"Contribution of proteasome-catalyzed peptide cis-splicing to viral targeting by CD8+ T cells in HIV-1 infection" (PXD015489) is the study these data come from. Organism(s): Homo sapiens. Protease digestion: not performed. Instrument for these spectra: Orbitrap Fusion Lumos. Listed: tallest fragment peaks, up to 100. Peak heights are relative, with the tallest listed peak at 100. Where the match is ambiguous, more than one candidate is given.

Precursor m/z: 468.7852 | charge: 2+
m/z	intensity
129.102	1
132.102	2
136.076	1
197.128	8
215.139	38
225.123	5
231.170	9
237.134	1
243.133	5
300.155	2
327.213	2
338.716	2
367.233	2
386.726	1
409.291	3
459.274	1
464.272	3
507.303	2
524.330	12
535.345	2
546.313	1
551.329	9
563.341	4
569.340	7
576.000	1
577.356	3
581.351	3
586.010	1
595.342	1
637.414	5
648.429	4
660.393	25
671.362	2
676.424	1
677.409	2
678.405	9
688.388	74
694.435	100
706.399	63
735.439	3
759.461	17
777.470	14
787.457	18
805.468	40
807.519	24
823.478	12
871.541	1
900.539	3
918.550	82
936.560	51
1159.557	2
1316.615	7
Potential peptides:
1. ELGIRHVL	99%
Molecular formula: C42H73N13O11; Mass error: +0.6 ppm; Intensity explained: 72%; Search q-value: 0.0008; From protein: Ubiquitin-conjugating enzyme E2 S (UBE2S, Q16763); Protein's organism: Homo sapiens; Precursor neutral mass: 935.556 Da; Order not shown by the fragments: none
Peak labels: y6 (694.435) | b6-H2O (688.388) | b6 (706.399) | p (936.560) | b7 (805.468) | a2 (215.139) | y7 (807.519) | b7-H2O (787.457) | a7 (777.470) | y4 (524.330) | a6 (678.405) | b5-H2O (551.329) | y2 (231.170) | b5 (569.340) | b2-H2O (225.123) | y5 (637.414) | b2 (243.133) | internal GIRH (464.272) | y1 (132.102) | y6-NH3 (677.409) | b3 (300.155) | y4-NH3 (507.303) | internal GIR (327.213) | internal HV (237.134)